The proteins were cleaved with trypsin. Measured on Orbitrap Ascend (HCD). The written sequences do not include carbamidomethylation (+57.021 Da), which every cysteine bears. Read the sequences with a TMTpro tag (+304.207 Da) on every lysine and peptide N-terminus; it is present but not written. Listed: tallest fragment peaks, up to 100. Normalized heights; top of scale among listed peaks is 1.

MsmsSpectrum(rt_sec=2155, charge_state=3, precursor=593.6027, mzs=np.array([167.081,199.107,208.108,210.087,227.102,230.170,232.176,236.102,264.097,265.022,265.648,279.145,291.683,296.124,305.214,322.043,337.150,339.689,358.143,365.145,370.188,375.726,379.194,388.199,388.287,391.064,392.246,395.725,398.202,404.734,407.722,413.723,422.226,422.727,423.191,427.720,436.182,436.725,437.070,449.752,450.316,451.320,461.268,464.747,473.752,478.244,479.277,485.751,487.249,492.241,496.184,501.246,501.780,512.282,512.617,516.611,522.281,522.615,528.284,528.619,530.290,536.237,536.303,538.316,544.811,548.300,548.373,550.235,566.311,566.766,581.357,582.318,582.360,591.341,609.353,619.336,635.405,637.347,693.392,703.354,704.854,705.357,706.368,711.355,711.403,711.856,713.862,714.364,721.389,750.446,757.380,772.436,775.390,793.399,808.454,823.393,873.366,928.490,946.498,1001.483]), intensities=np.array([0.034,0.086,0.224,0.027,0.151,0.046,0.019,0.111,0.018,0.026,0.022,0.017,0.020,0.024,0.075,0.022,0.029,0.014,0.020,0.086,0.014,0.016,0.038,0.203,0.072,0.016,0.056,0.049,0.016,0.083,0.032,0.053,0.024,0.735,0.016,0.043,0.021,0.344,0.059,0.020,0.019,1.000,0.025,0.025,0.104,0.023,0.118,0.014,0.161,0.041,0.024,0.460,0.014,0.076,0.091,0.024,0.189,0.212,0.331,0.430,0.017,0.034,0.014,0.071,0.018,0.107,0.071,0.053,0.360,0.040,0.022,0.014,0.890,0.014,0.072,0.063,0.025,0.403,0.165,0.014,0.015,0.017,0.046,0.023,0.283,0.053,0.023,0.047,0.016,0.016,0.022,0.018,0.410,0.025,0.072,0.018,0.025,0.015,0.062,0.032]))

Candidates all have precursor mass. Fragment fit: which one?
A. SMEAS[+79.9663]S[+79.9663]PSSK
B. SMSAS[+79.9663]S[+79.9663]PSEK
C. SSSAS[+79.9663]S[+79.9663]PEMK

It is C, SSSAS[+79.9663]S[+79.9663]PEMK. Number of matched b and y ions: 2 for A, 2 for B and 10 for C.

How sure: very strong
Marked peaks:
y2(2+)	291.683
whole tag	305.214
PEM internal	358.143
b1	392.246
y4-H2O(2+)	395.725
y4(2+)	404.734
y1	451.320
b2-H2O	461.268
b2	479.277
a3	538.316
b3-H2O	548.300
b3	566.311
y2	582.360
a4	609.353
b4-H2O	619.336
b4	637.347
y3-H2O	693.392
b5-H3PO4	706.368
y3	711.403
y4	808.454
b6-H3PO4	873.366